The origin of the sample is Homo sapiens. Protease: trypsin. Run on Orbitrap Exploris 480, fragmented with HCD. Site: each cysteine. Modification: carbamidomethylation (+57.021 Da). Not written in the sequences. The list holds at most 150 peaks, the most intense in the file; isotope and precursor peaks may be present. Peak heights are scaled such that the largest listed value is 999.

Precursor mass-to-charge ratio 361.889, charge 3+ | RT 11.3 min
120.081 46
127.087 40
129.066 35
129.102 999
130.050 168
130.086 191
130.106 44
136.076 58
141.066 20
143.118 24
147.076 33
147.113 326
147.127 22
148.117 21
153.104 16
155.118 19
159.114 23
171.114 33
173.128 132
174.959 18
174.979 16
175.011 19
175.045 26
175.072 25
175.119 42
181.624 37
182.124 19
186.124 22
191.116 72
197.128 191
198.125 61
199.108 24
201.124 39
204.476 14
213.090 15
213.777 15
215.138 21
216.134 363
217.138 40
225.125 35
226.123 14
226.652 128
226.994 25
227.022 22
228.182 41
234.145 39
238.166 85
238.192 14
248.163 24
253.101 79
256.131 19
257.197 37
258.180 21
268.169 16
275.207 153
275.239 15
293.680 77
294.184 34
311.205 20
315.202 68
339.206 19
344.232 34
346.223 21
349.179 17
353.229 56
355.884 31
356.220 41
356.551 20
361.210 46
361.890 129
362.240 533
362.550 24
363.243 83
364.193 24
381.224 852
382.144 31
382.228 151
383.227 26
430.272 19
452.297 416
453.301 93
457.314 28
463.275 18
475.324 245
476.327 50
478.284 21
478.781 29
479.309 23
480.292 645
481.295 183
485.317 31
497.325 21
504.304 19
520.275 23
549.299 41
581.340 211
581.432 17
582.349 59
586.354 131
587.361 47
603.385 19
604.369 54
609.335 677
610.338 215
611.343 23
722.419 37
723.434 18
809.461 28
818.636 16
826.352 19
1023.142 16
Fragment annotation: 147.113 (y1), 275.207 (y2), 181.624 (y3++), 475.324 (y4), 238.166 (y4++), 604.369 (y5), 430.272 (y7++), 225.125 (b2), 381.224 (b3), 191.116 (b3++), 480.292 (b4), 609.335 (b5), 722.419 (b6), 129.102 (y1-H2O), 130.086 (y1-NH3), 257.197 (y2-H2O), 258.180 (y2-NH3), 344.232 (y3-H2O), 457.314 (y4-H2O), 586.354 (y5-H2O), 293.680 (y5-H2O++), 197.128 (a2), 353.229 (a3), 452.297 (a4), 581.340 (a5), 355.884 (prec-H2O+++), 361.890 (prec+++), 173.128 (internal LS-CO), 198.125 (internal SK-H2O), 201.124 (internal LS), 216.134 (internal SK), 130.106 (y1-H2O iso1), 148.117 (y1 iso1), 182.124 (y3++ iso1), 217.138 (internal SK iso1), 294.184 (y5-H2O++ iso1), 356.220 (prec-H2O+++ iso1), 356.551 (prec-H2O+++ iso2), 382.228 (b3 iso1), 453.301 (a4 iso1), 476.327 (y4 iso1), 481.295 (b4 iso1), 587.361 (y5-H2O iso1), 610.338 (b5 iso1), 611.343 (b5 iso2)
Candidate sequences:
1) (pyro)-ELRVELSKK (medium)